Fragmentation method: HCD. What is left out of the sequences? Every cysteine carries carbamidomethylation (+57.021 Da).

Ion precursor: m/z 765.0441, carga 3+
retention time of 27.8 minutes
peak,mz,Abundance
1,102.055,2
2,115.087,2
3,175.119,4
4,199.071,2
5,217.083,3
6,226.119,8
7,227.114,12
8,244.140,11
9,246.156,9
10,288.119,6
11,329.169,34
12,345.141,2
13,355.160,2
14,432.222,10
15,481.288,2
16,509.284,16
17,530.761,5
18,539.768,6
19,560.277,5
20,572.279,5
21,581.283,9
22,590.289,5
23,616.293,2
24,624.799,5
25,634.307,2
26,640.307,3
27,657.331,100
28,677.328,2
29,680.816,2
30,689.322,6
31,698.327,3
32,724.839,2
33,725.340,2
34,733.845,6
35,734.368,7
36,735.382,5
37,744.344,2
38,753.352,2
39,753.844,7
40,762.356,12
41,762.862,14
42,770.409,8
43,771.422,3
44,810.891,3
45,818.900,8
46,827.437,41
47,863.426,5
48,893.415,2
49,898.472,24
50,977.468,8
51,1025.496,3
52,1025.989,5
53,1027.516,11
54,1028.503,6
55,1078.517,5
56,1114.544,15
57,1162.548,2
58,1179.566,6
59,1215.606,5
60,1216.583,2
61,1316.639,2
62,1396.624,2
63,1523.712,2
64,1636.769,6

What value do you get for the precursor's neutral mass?
The calculation (m/z − 1.00728) × 3 returns 2292.110 Da.

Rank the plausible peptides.
1) SRPPAPQENTTSEAGLPQGEAR (prob. 0.99)

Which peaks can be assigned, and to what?
175.12: y1
246.16: y2
432.22: y4
560.28: y5
657.33: y6
329.17: y6^2
770.41: y7
827.44: y8
898.47: y9
1027.52: y10
1114.54: y11
1215.61: y12
1316.64: y13
1025.50: y20^2
244.14: b2
509.28: b5
863.43: b8
977.47: b9
1078.52: b10
539.77: b10^2
1179.57: b11
590.29: b11^2
698.33: b13^2
733.85: b14^2
1523.71: b15
762.36: b15^2
818.90: b16^2
640.31: y6-NH3
227.11: b2-NH3
530.76: b10-H2O^2
1162.55: b11-NH3
581.28: b11-H2O^2
624.80: b12-H2O^2
689.32: b13-H2O^2
724.84: b14-H2O^2
725.34: b14-NH3^2
753.35: b15-H2O^2
753.84: b15-NH3^2
481.29: a5
199.07: internal SE-H2O
217.08: internal SE
226.12: internal PQ
288.12: internal SEA
345.14: internal ENT
355.16: internal PQE
102.06: imm. E
762.86: b15^2 isotope
1025.99: y20^2 isotope

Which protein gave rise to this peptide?
RNA-binding protein Raly (RALY, Q9UKM9), residues 253 to 274.

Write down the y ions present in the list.
y1, y2, y4, y5, y6, y7, y8, y9, y10, y11, y12, y13 and y20.

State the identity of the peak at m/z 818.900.
The ion b16^2 gives the peak at m/z 818.900; it corresponds to the first 16 residues (SRPPAPQENTTSEAGL), charge 2+.

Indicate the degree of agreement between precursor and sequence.
The expected m/z is 765.0438, making the error +0.4 ppm.